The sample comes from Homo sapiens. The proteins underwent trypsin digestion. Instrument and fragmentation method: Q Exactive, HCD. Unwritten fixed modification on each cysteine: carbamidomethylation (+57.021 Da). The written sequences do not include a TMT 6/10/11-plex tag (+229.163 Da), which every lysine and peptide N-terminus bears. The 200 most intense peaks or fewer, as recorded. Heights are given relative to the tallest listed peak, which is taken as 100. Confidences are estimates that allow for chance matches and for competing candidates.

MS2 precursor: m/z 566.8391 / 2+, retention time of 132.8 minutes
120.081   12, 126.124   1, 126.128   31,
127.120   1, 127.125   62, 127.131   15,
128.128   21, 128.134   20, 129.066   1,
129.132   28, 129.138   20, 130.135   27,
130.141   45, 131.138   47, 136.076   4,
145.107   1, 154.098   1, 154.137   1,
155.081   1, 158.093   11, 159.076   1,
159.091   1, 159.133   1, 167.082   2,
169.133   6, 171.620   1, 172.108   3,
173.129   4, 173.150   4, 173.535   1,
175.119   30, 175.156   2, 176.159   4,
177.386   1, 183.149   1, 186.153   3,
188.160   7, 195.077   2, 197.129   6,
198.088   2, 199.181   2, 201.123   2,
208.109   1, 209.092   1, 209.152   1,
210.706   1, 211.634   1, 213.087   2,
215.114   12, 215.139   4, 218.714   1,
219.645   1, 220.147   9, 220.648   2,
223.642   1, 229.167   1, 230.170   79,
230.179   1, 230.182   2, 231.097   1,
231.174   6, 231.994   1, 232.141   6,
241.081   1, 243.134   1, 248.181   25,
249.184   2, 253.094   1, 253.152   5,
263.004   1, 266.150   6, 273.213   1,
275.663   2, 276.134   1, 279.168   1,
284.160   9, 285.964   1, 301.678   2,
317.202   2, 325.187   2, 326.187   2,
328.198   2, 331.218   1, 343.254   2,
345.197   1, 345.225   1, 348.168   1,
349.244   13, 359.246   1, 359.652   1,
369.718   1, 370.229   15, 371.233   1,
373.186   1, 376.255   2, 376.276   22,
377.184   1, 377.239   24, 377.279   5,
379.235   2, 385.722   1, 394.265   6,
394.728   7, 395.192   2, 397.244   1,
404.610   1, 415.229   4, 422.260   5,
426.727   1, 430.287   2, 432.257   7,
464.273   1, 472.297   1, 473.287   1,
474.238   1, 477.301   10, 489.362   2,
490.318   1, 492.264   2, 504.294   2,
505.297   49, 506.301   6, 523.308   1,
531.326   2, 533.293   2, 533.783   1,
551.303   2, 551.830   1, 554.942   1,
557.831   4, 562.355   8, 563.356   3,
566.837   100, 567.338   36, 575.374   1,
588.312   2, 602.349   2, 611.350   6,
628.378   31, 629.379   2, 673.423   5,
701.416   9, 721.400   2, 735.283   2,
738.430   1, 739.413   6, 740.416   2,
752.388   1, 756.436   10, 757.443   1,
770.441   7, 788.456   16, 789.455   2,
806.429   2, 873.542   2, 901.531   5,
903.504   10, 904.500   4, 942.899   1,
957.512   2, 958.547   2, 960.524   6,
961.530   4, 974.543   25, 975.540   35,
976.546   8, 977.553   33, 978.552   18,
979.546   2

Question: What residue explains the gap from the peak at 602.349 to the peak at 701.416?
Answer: gap=99.067; residue=valine (V); residue mass=99.068

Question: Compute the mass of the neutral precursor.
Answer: Neutral mass: 1131.664 Da; formula: (m/z − 1.00728) × 2.

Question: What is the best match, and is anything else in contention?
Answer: FQPVSIGR [99%]

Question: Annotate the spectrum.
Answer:
mz,ion
175.119,y(1)
232.141,y(2)
345.225,y(3)
432.257,y(4)
531.326,y(5)
628.378,y(6)
756.436,y(7)
377.239,b(1)
505.297,b(2)
602.349,b(3)
701.416,b(4)
788.456,b(5)
901.531,b(6)
958.547,b(7)
158.093,y(1)-NH3
215.114,y(2)-NH3
328.198,y(3)-NH3
415.229,y(4)-NH3
611.350,y(6)-NH3
738.430,y(7)-H2O
739.413,y(7)-NH3
369.718,y(7)-H2O++
770.441,b(5)-H2O
349.244,a(1)
477.301,a(2)
673.423,a(4)
873.542,a(6)
557.831,prec-H2O++
566.837,prec++
266.150,PVS-H2O internal
284.160,PVS internal
325.187,QPV internal
397.244,PVSI internal
120.081,Imm-F
230.170,whole tag
126.124,reporter ion
126.128,reporter ion
127.120,reporter ion
127.125,reporter ion
127.131,reporter ion
128.128,reporter ion
128.134,reporter ion
129.132,reporter ion
129.138,reporter ion
130.135,reporter ion
130.141,reporter ion
131.138,reporter ion
506.301,b(2) 13C
567.338,prec++ 13C
629.379,y(6) 13C
740.416,y(7)-NH3 13C
757.443,y(7) 13C
789.455,b(5) 13C

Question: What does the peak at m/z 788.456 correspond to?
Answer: The annotation at m/z 788.456 is b(5), which stands for the first 5 residues (FQPVS), charge 1+.

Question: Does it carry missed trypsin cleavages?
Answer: Missed cleavages: none.

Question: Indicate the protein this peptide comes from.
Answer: Mucin-4 (MUC4, Q99102), residues 4594 to 4601.